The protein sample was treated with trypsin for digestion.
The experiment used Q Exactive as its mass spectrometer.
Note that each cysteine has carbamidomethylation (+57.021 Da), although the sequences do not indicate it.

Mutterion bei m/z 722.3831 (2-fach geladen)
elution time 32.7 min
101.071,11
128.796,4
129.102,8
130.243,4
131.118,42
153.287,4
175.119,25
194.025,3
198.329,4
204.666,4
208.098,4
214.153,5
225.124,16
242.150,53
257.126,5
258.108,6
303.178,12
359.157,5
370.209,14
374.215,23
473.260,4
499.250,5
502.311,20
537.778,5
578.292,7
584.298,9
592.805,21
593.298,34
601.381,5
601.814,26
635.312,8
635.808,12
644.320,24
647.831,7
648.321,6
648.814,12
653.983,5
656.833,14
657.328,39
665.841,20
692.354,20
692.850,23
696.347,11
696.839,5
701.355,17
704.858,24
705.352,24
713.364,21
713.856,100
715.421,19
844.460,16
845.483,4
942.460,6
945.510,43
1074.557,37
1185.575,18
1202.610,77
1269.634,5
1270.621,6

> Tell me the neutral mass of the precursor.
Using (m/z − 1.00728) × 2, the mass is 1442.752 Da.

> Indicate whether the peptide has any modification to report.
No, there is none to report.

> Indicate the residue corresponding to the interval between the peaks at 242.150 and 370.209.
The gap comes to 128.059. The residue that fits is glutamine (Q), residue mass 128.059.

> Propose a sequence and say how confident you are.
LQQETENVKAQR
Conf.: 99%

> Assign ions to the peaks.
101.071	Q immonium
175.119	y1
214.153	a2
225.124	b2-NH3
242.150	b2
257.126	internal-QQ
258.108	internal-QE
303.178	y2
359.157	internal-QET
370.209	b3
374.215	y3
473.260	y8++
499.250	b4
502.311	y4
537.778	y9++
592.805	y10-H2O++
593.298	y10-NH3++
601.381	y5
601.814	y10++
656.833	y11-H2O++
657.328	y11-NH3++
665.841	y11++
715.421	y6
844.460	y7
942.460	b8
945.510	y8
1074.557	y9
1185.575	y10-NH3
1202.610	y10
1269.634	b11

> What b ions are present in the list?
b2, b3, b4, b8 and b11.